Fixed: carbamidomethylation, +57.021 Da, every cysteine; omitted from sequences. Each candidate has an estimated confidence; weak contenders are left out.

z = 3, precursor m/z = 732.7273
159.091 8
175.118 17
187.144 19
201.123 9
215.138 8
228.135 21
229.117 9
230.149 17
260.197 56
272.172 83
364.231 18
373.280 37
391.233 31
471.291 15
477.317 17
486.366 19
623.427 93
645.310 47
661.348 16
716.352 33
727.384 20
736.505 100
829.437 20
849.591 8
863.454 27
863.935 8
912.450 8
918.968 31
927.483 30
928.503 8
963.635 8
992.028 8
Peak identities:
  187.14 y3²⁺
  215.14 b2
  228.14 internal NL
  230.15 internal TK
  260.20 y2
  364.23 internal LIH
  373.28 y3
  471.29 b4
  477.32 internal LIHI
  486.37 y4
  623.43 y5
  661.35 y17³⁺
  736.51 y6
  849.59 y7
  863.45 y15²⁺
  912.45 b16²⁺
  918.97 y16-NH3²⁺
  927.48 y16²⁺
  963.64 y8
Interpretation: LTKQDMEDASNNLIHIILK
Certainty: 0.99
Lower-ranked matches: nothing close
Elemental formula: C95H162N26O31S
Mass error: -0.9 ppm
Intensity explained: 65%
Backbone bonds with an ion: 10 of 18
Protein's organism: Pseudomonas putida
Measured neutral mass: 2195.160 Da

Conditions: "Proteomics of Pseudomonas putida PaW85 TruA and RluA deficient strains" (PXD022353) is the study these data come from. The sample is from Pseudomonas putida KT2440. Experimental condition: strain: PaW85 (KT2440 isogenic); material: whole cells; genotype: truA deletion; medium: M9 glucose + casamino acids; time: mid-log phase. Digest: trypsin. The mass spectrometer used for acquisition was LTQ Orbitrap XL.